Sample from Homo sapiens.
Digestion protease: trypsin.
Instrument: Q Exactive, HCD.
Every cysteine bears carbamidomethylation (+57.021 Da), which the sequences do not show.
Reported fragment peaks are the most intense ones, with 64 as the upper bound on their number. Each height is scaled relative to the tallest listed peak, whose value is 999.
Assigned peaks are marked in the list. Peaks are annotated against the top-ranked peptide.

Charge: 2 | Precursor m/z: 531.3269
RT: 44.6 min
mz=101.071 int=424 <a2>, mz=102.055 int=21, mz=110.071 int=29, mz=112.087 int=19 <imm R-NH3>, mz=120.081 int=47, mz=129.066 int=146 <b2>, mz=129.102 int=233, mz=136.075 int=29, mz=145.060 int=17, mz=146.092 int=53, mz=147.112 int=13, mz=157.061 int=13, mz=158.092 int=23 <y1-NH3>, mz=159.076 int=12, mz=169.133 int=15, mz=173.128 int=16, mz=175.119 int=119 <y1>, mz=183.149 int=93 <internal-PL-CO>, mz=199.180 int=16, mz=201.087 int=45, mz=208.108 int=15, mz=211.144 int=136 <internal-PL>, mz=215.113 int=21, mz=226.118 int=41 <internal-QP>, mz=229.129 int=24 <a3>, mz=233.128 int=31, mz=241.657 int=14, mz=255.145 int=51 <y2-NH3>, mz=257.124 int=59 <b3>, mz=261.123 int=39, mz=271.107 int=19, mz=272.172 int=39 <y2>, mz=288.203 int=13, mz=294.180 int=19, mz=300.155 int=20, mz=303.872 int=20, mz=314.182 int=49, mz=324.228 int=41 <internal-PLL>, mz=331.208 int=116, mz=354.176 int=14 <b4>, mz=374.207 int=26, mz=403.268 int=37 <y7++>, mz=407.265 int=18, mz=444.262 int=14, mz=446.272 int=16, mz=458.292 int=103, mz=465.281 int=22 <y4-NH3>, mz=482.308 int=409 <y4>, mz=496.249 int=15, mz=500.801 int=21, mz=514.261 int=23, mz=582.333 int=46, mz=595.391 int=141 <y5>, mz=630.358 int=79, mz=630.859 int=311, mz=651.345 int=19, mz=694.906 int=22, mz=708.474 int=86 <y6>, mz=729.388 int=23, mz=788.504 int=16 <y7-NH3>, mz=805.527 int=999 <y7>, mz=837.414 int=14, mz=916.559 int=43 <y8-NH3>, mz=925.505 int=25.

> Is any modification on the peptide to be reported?
Nope.

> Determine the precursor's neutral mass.
The neutral mass is 1060.639 Da, from (m/z − 1.00728) × 2.

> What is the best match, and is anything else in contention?
1. GAQPLLPLPR, high

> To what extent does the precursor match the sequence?
m/z (calc) = 531.3269; error = -0.1 ppm.

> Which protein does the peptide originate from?
Isoform 2 of Diacylglycerol kinase zeta (DGKZ, Q13574-1), residues 148 to 157.